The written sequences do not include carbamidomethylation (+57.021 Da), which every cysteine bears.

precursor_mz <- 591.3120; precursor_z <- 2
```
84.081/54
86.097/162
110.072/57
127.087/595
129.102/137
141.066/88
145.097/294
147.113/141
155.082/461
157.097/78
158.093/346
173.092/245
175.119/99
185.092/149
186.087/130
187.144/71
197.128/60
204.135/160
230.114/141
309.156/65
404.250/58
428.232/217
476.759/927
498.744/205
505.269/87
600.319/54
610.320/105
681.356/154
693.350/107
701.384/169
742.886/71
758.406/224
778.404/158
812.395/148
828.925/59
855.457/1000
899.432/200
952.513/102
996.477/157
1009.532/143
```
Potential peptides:
  TAGPPGPEASIGK | 99%
Monoisotopic mass: 1180.6088 Da
Error: +0.5 ppm
Explained intensity: 61%
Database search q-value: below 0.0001
Source protein: Acyl-CoA dehydrogenase (FRAAL0378, Q0RTP4)
Protein positions: 276-288
Ions assigned:
- 84.081: imm K-17
- 86.097: imm L/I
- 129.102: y1-18
- 145.097: a2
- 147.113: y1
- 155.082: b2-18
- 173.092: b2
- 204.135: y2
- 230.114: b3
- 309.156: b4-18
- 404.250: y4
- 428.232: y9^2
- 476.759: y10^2
- 505.269: y11^2
- 701.384: y7
- 758.406: y8
- 855.457: y9
- 952.513: y10
- 1009.532: y11

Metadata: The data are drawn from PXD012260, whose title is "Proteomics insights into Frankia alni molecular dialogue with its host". The sample was prepared from Frankia alni ACN14a. Conditions of this sample: strain: ACN14a. Digested with trypsin. Instrument | Q Exactive.